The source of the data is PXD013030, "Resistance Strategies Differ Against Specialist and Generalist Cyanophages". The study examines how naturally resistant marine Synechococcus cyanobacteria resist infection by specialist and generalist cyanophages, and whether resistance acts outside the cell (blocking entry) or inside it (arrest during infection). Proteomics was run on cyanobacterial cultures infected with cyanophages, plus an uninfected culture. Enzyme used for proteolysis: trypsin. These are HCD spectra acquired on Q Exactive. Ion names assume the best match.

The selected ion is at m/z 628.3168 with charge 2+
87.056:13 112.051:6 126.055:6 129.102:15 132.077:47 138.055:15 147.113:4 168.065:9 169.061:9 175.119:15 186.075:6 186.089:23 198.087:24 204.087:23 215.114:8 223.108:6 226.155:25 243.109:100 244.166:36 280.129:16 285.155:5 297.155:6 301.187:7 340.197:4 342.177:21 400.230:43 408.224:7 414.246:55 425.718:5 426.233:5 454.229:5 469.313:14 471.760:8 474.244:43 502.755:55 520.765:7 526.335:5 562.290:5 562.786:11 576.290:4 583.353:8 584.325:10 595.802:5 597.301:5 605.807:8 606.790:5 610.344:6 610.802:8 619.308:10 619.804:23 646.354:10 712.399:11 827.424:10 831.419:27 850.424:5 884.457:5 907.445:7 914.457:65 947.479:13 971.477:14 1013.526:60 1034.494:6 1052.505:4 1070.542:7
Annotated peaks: y(1) = 147.113; y(2) = 244.166; y(4) = 469.313; y(5) = 583.353; y(6) = 712.399; y(7) = 827.424; y(8) = 914.457; y(9) = 1013.526; b(2) = 243.109; b(3) = 342.177; y(1)-H2O = 129.102; y(2)-H2O = 226.155; y(10)-H2O 2+ = 562.290; y(10)-NH3 2+ = 562.786; a(1) = 87.056; a(2) = 215.114; precursor-H2O 2+ = 619.308; precursor-NH3 2+ = 619.804; internal NPK = 340.197
Peptide matches:
- (+57.02)-GQVSDENPKPK (medium, 65%)
Observed mass: 1254.619 Da